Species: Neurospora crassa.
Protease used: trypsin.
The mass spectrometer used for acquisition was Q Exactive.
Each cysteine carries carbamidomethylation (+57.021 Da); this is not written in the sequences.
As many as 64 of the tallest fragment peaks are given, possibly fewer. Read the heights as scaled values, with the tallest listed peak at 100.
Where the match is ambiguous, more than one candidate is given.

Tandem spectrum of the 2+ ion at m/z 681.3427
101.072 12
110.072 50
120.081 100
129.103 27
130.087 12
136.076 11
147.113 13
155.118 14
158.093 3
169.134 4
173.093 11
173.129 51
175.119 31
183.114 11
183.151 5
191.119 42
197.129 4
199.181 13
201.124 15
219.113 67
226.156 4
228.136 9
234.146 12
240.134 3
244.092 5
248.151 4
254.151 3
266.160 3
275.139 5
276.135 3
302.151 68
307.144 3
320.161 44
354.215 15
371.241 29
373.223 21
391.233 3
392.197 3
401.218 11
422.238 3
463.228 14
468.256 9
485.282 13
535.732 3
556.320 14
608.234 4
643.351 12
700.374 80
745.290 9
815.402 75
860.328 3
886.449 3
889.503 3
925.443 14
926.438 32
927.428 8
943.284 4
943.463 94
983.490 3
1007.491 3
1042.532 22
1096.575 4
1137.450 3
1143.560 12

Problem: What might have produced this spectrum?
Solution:
1. FATVQDGSANPVR (99%)

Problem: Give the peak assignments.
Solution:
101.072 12 immonium Q
110.072 50 none
120.081 100 immonium F
129.103 27 none
130.087 12 none
136.076 11 none
147.113 13 none
155.118 14 none
158.093 3 y1-NH3
169.134 4 internal PV-CO
173.093 11 internal AT
173.129 51 internal TV-CO
175.119 31 y1
183.114 11 internal TV-H2O
183.151 5 none
191.119 42 a2
197.129 4 internal PV
199.181 13 none
201.124 15 internal TV
219.113 67 b2
226.156 4 none
228.136 9 internal VQ
234.146 12 none
240.134 3 none
244.092 5 internal QD
248.151 4 none
254.151 3 none
266.160 3 none
275.139 5 none
276.135 3 none
302.151 68 b3-H2O
307.144 3 none
320.161 44 b3
354.215 15 y3-NH3
371.241 29 y3
373.223 21 none
391.233 3 none
392.197 3 none
401.218 11 b4-H2O
422.238 3 none
463.228 14 y9-H2O 2+
468.256 9 y4-NH3
485.282 13 y4
535.732 3 none
556.320 14 y5
608.234 4 none
643.351 12 y6
700.374 80 y7
745.290 9 none
815.402 75 y8
860.328 3 none
886.449 3 none
889.503 3 none
925.443 14 y9-H2O
926.438 32 y9-NH3
927.428 8 none
943.284 4 none
943.463 94 y9
983.490 3 none
1007.491 3 none
1042.532 22 y10
1096.575 4 none
1137.450 3 none
1143.560 12 none